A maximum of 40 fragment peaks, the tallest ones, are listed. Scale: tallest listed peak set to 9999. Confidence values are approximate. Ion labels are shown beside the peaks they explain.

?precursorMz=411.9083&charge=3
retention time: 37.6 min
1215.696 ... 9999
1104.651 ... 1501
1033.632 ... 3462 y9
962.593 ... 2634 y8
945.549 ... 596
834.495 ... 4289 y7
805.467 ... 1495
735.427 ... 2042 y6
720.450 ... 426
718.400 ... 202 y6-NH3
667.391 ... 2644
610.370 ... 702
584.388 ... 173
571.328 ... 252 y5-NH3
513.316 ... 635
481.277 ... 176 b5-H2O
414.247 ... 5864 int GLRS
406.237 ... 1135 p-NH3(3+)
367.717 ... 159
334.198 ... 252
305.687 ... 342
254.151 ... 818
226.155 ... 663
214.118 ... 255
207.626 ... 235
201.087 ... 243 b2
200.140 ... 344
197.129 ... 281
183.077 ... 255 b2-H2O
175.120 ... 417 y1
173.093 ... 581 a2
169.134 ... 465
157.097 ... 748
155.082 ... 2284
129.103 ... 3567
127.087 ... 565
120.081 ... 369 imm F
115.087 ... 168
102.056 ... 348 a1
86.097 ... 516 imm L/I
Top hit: EAAKVFGLRSR - 99%
Modifications: none; Molecular formula: C54H92N18O15; Intensity explained: 44%; Backbone bonds with an ion: 5 of 10; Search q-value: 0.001; Neutral mass: 1232.703 Da; Order taken from the database: E1-A2, F6-S10

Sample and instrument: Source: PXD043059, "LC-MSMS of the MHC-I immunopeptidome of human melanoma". The biological material was derived from Homo sapiens. Sample conditions: extract: MHC class I immunoprecipitated peptides. A protease was not used on the sample before the peptides were measured. Instrument = orbitrap.